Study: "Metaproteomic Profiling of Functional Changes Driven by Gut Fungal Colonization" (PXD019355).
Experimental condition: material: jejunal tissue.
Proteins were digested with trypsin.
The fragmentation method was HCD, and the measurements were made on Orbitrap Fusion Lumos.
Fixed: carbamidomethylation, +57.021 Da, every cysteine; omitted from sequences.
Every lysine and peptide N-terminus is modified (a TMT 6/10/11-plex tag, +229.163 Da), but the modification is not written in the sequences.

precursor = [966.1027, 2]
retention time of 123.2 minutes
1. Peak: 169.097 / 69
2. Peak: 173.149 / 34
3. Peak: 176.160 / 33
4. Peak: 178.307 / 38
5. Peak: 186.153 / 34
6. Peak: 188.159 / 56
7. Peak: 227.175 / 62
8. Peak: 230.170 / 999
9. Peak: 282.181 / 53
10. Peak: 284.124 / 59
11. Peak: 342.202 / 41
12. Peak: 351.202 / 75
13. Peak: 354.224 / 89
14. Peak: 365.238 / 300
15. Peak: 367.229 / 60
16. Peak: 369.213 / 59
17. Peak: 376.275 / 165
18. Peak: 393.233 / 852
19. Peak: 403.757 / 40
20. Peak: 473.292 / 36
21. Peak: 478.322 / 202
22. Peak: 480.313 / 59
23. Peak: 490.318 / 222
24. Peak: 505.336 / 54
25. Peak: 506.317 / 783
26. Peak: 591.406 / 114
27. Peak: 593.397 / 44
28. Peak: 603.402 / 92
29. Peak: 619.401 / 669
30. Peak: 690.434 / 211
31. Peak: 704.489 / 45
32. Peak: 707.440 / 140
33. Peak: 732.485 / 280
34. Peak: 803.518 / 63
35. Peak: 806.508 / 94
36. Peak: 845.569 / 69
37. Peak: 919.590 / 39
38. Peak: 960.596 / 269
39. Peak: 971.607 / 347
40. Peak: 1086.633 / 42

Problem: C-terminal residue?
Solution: Residue: lysine (K).

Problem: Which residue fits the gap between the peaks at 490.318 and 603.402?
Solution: The gap comes to 113.084. The residue that fits is leucine or isoleucine (L/I), residue mass 113.084.

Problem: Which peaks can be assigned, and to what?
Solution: 169.097 (int. PA) | 227.175 (int. II) | 230.170 (tag ion) | 282.181 (int. PAI) | 284.124 (int. DPA) | 342.202 (int. ILD) | 365.238 (a1) | 369.213 (int. PAIS) | 376.275 (y1) | 393.233 (b1) | 473.292 (y2-NH3) | 478.322 (a2) | 490.318 (y2) | 506.317 (b2) | 591.406 (a3) | 603.402 (y3) | 619.401 (b3) | 690.434 (y4) | 704.489 (a4) | 732.485 (b4) | 803.518 (y5) | 845.569 (b5) | 960.596 (b6) | 971.607 (y7) | 1086.633 (y8)

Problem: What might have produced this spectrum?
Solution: YIIILDPAISINK
Confidence: 99%

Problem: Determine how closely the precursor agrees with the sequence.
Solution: With a calculated m/z of 966.1027, the error comes to 0.0 ppm.

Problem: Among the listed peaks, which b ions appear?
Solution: b1, b2, b3, b4, b5 and b6.

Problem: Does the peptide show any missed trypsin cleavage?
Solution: None.